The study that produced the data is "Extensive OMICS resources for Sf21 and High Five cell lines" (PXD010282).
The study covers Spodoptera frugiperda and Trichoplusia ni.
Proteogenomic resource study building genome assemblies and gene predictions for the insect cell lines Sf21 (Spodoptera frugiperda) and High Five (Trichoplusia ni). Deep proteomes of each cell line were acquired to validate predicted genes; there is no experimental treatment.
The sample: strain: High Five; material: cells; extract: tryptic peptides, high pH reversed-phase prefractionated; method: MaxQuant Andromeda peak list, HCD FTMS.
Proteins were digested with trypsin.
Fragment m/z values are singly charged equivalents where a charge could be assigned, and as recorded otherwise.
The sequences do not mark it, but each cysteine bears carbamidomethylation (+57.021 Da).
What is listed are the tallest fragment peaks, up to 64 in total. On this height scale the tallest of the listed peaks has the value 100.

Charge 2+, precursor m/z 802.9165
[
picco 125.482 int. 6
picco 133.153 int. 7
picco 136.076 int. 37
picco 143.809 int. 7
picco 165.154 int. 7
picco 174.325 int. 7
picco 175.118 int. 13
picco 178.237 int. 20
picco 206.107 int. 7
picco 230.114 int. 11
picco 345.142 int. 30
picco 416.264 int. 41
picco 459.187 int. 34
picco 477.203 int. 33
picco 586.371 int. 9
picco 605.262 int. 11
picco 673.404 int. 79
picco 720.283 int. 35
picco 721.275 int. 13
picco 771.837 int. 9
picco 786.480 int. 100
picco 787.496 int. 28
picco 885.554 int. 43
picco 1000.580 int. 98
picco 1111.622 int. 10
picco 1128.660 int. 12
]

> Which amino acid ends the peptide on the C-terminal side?
Residue: arginine (R).

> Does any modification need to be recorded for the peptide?
Yes, this peptide has cyclisation to pyroglutamate on the N-terminus.

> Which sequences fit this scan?
(-17.03)-QTYTQDVLSAVLQR
Posterior probability: 99%

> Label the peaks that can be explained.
[(136.076, "immonium Y"), (175.118, "y(1)"), (230.114, "internal TQ"), (345.142, "internal TQD"), (416.264, "y(3)"), (459.187, "b(4)-H2O"), (477.203, "b(4)"), (586.371, "y(5)"), (605.262, "b(5)"), (673.404, "y(6)"), (720.283, "b(6)"), (786.480, "y(7)"), (885.554, "y(8)"), (1000.580, "y(9)"), (1111.622, "y(10)-NH3"), (1128.660, "y(10)")]